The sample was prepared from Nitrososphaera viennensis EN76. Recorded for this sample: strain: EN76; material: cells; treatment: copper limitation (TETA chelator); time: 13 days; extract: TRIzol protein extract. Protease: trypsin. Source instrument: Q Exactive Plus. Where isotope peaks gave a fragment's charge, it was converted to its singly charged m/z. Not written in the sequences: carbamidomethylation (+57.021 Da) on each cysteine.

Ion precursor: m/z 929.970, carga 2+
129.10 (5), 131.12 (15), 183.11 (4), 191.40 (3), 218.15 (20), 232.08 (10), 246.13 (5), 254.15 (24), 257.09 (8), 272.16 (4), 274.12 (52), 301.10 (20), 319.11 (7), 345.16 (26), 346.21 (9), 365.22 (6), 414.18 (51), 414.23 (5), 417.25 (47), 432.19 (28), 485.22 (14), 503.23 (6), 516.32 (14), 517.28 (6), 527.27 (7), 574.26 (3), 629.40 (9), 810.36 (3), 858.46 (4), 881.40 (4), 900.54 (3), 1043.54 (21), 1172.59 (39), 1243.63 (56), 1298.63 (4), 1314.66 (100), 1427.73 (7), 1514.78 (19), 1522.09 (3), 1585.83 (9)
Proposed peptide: ICASIAAENANDLVAQAK
Certainty: 99%
Modified residues: only the fixed ones; Monoisotopic mass: 1857.9255 Da; Share of listed intensity explained: 87%; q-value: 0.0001; From protein: 3-dehydroquinate dehydratase (aroD, A0A060HHF2); Residues: 6-23; Organism: Nitrososphaera viennensis; Precursor neutral mass: 1857.925 Da; Stretches of unproven order: I1-C2, N9-A10, N11-D12, A17-K18
Peak identities:
- y1-H2O, 129.10
- y2, 218.15
- internal CA, 232.08
- a2, 246.13
- internal ASI-H2O, 254.15
- internal ASI, 272.16
- b2, 274.12
- internal CAS-H2O, 301.10
- internal CAS, 319.11
- b3, 345.16
- y3, 346.21
- b4-H2O, 414.18
- y4, 417.25
- b4, 432.19
- y5, 516.32
- b5-H2O, 527.27
- y6, 629.40
- y8, 858.46
- y10, 1043.54
- y11, 1172.59
- y12, 1243.63
- y13, 1314.66
- y14, 1427.73
- y15, 1514.78
- y16, 1585.83